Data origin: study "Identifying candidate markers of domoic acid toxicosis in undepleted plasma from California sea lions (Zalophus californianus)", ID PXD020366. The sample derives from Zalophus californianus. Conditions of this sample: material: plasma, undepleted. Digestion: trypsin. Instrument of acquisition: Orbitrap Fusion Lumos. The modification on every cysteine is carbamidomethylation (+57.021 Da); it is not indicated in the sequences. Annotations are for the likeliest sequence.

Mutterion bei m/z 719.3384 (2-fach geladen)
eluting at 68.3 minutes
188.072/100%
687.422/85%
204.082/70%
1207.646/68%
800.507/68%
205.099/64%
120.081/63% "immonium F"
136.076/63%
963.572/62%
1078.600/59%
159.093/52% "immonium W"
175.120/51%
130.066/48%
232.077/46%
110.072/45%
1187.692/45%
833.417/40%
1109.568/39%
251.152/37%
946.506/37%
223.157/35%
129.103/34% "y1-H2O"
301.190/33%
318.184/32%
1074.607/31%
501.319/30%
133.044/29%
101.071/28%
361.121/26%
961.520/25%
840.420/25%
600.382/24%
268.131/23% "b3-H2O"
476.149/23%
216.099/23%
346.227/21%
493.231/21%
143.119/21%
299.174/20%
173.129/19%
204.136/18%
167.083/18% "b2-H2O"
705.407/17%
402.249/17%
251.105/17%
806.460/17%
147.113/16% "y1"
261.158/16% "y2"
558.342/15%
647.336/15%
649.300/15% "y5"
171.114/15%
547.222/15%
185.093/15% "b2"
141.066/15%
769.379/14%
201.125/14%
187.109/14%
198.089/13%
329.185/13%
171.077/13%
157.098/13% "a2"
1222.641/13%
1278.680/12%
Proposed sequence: PSTVDAAFSWDNK (possible, 40%)
Observed mass: 1436.662 Da